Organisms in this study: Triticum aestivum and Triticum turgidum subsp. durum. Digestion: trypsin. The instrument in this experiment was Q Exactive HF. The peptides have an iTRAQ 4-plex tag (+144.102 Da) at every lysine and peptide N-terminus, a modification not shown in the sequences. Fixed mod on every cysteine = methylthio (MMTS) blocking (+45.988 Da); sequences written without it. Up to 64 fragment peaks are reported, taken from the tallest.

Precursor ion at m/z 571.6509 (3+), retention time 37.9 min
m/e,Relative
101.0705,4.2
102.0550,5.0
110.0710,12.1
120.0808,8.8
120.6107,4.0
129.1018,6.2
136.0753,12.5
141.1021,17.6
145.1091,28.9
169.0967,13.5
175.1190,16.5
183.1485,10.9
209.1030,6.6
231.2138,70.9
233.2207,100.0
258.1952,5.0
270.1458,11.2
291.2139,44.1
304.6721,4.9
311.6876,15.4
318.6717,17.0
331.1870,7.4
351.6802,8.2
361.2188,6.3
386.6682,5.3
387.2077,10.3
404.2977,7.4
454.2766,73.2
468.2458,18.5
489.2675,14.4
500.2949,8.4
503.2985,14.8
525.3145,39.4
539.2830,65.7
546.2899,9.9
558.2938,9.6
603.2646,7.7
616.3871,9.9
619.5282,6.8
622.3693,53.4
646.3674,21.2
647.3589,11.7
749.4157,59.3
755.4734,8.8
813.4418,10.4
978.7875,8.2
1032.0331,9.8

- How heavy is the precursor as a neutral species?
  Neutral mass = 3 × (m/z − 1.00728) = 1711.931 Da.

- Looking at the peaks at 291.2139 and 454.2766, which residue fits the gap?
  Measured gap 163.0627 versus residue mass 163.0633: a match to tyrosine (Y).

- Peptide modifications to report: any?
  None to report.

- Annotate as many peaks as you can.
  m/z 110.07: immonium H
m/z 136.08: immonium Y
m/z 141.10: internal AP-CO
m/z 145.11: whole tag
m/z 169.10: internal AP
m/z 209.10: internal HA
m/z 270.15: b3²⁺
m/z 291.21: y1
m/z 311.69: y4²⁺
m/z 318.67: b4²⁺
m/z 331.19: b1
m/z 454.28: y2
m/z 468.25: b2
m/z 489.27: b7²⁺
m/z 525.31: y3
m/z 539.28: b3
m/z 546.29: b8²⁺
m/z 622.37: y4
m/z 749.42: b5

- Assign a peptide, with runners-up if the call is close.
  * WHAPLIDNPAYK	confident

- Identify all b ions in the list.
  b1, b2, b3, b4, b5, b7 and b8.

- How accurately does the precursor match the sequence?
  Since the calculated m/z is 571.6503, the error works out to +1.1 ppm.